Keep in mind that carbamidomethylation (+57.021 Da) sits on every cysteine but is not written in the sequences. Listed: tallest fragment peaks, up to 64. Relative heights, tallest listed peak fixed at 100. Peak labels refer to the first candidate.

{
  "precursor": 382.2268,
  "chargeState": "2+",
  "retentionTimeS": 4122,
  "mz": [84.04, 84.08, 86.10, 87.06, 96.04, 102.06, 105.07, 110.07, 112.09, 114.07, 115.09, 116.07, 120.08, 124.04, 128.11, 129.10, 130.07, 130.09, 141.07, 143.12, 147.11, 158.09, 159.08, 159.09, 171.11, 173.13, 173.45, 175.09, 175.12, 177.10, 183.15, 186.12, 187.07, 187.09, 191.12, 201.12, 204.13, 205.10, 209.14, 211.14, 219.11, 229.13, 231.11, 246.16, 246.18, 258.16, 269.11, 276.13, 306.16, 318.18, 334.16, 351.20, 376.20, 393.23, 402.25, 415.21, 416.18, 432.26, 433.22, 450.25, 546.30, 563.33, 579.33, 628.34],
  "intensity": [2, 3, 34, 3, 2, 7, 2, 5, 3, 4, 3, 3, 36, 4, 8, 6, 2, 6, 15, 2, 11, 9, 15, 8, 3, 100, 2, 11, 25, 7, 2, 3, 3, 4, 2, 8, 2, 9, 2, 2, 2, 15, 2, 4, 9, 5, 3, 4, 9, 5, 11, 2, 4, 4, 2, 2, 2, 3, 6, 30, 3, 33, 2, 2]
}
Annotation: {"imm(L/I)": 86.10, "imm(R-NH3)": 112.09, "imm(F)": 120.08, "internal IG-CO": 143.12, "y_1-NH3": 158.09, "internal IG": 171.11, "a_2": 173.13, "y_1": 175.12, "internal GF-CO": 177.10, "internal FA-CO": 191.12, "b_2": 201.12, "internal GF": 205.10, "internal FA": 219.11, "y_2-NH3": 229.13, "y_2": 246.16, "internal GFA": 276.13, "internal IGF": 318.18, "y_3-NH3": 376.20, "y_3": 393.23, "y_4-NH3": 433.22, "y_4": 450.25, "y_5-NH3": 546.30, "y_5": 563.33}
Sequences that fit:
  SIIGFAR: 98%
Modified residues: none; Calculated mass: 762.4388 Da; Precursor error: +0.3 ppm; Intensity explained: 64%; Bond coverage: 5 of 6; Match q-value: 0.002; Source protein: Autotransporter domain-containing protein (HMPREF0397_1414, D5RDX9); Residues: 882-888; Order taken from the database: S1-I2

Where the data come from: Organism: Fusobacterium nucleatum subsp. nucleatum ATCC 23726. Sample conditions: strain: ATCC 23726; material: cells; genome: NZ_CP028109.1. The protease used was trypsin. Instrument and fragmentation method: Orbitrap Fusion, HCD.